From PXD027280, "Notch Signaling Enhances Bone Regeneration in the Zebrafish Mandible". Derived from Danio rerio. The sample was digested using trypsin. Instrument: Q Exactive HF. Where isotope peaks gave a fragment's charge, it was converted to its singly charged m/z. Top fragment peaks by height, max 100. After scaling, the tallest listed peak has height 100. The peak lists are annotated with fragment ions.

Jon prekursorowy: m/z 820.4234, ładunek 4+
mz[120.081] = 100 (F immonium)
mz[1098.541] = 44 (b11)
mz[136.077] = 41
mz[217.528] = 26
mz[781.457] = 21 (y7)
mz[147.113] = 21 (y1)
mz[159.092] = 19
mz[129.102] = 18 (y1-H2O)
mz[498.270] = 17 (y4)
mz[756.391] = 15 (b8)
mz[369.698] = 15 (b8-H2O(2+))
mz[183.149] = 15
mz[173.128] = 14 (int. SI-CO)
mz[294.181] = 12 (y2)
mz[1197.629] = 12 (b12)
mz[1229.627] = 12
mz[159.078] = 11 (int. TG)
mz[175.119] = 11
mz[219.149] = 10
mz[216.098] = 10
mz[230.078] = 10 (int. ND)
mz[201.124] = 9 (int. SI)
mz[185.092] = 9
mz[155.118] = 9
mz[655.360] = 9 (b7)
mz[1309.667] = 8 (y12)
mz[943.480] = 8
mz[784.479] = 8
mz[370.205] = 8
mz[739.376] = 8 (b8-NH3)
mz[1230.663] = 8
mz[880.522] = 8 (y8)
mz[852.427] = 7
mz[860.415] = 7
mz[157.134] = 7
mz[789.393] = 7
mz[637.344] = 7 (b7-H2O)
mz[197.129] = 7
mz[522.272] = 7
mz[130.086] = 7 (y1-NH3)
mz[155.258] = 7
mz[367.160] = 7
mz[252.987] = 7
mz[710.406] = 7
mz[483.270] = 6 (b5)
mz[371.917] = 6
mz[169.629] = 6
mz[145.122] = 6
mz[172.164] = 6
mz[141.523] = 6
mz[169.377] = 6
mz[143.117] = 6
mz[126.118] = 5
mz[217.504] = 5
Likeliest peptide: RTGPAATTLNDVMQAESIIADNEVAVIGFFK, probability 90%
Molecular formula: C144H232N38O47S | Calculated monoisotopic mass: 3277.6653 Da | Precursor mass error: -0.2 ppm | Protein: Protein disulfide-isomerase (p4hb, A0A0R4IPV5) | Residues: 130-160 | Order not fixed by the main ion series: R1-A5, A6-T7, L9-D11, M13-I19, A20-E23, A25-I27, G28-F29